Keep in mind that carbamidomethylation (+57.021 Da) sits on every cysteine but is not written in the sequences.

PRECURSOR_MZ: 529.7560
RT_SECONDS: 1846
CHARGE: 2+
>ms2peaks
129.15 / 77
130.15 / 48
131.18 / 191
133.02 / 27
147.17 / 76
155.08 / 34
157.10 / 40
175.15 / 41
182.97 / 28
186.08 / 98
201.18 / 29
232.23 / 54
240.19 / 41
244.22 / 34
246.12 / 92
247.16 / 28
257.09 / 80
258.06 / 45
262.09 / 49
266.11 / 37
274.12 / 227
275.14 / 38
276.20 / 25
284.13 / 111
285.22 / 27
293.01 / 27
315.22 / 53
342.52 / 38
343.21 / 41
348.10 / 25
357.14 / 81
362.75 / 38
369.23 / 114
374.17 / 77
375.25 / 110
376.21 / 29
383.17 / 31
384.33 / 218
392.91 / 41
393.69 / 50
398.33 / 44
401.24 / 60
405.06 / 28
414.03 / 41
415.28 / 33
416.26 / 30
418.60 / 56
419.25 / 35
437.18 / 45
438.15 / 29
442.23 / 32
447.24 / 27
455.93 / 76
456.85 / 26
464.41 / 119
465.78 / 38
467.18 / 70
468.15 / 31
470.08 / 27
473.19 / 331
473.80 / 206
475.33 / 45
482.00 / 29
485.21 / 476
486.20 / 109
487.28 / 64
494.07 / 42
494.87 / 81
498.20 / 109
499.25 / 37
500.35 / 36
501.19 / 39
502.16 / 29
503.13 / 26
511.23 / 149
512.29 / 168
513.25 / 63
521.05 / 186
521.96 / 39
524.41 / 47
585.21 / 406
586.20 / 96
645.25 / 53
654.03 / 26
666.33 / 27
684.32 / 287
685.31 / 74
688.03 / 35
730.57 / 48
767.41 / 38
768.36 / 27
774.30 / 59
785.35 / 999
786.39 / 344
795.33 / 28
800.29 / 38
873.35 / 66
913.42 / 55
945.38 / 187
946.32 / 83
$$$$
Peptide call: ICTVSEHGR, 99%
Precursor error: -0.0 ppm
Matched intensity: 52%
Bond coverage: 8 of 8
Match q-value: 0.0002
Protein: Obscurin-like protein 1 (Obsl1, D3YYU8)
Organism: Mus musculus
Precursor neutral mass: 1057.497 Da
Order not fixed by the main ion series: none
Assignments: 175.15 [y1 +R], 232.23 [y2 +G], 369.23 [y3 +H], 498.20 [y4 +E], 585.21 [y5 +S], 684.32 [y6 +V], 785.35 [y7 +T], 945.38 [y8 +C], 473.19 [y8 2+], 274.12 [b2 +IC], 375.25 [b3 +T], 157.10 [y1-H2O], 284.13 [y5-H2O 2+], 666.33 [y6-H2O], 767.41 [y7-H2O], 384.33 [y7-H2O 2+], 464.41 [y8-H2O 2+], 257.09 [b2-NH3], 357.14 [b3-H2O], 246.12 [a2], 521.05 [precursor-H2O 2+], 376.21 [b3 isotope], 499.25 [y4 isotope], 586.20 [y5 isotope], 685.31 [y6 isotope], 786.39 [y7 isotope], 946.32 [y8 isotope]

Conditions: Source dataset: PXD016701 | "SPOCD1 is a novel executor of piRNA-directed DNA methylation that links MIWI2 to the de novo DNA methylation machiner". The sample is from Mus musculus. Digestion of the proteins employed trypsin. The measurements used Orbitrap Fusion Lumos as the mass spectrometer and HCD for fragmentation. Fragment m/z values are accurate only to about 0.5.